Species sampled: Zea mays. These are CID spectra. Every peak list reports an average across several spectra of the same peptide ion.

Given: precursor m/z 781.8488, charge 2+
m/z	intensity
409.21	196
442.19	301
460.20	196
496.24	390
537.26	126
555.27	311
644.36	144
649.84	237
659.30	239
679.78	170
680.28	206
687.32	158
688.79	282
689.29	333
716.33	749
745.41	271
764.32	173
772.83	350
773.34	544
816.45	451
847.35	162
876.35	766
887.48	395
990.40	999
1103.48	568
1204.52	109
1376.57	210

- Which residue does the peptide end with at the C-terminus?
  Arginine (R).

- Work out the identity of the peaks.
  y3 at 409.21, y4 at 496.24, y5 at 659.30, y6 at 716.33, y7 at 876.35, y8 at 990.40, y9 at 1103.48, y10 at 1204.52, y12 at 1376.57, y12^2 at 688.79, b5 at 460.20, b7 at 687.32, b8 at 847.35, y12-18^2 at 679.78, b5-18 at 442.19, b6-18 at 555.27, precursor-18^2 at 772.83, y12-18^2 M+1 at 680.28, y12^2 M+1 at 689.29, precursor-18^2 M+1 at 773.34

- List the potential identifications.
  {"SVDGTLNC[Carbamidomethyl]GYSSFR": 0.99}

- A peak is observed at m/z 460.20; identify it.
  The ion observed at m/z 460.20 is b5. It represents the first 5 residues (SVDGT), charge 1+.

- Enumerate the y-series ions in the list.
  y3, y4, y5, y6, y7, y8, y9, y10 and y12.

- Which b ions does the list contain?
  b5, b7 and b8.

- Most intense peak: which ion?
  What appears at m/z 990.40 is y8, namely the last 8 residues (NCGYSSFR), charge 1+.